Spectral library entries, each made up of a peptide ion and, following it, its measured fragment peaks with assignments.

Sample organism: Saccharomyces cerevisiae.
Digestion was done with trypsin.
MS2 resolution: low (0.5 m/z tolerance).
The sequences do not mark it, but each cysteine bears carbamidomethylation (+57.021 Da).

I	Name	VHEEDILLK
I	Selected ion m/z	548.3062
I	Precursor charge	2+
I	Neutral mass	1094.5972
m/z Intensity annotation
237.17 7 b2
267.15 4
268.16 4
313.20 4
356.15 5
366.22 10 b3
373.32 7 y3
374.15 6
374.32 5
386.25 11
486.40 6 y4
487.24 5
489.80 5 y8-H2O++
495.26 4 b4
498.81 100 y8++
499.31 43
499.82 14
511.22 13
596.31 4
600.33 6
610.29 21 b5
611.28 8 b5 isotope
624.30 14
669.45 9
670.44 6
695.37 5 a6
723.37 21 b6
724.37 12 b6 isotope
730.48 18 y6
731.47 7 y6 isotope
737.38 10
738.39 6
783.49 14
784.49 7
836.46 13 b7
850.47 5
851.47 5
859.51 30 y7
860.52 19 y7 isotope
912.52 10
Confidence in the match: near certain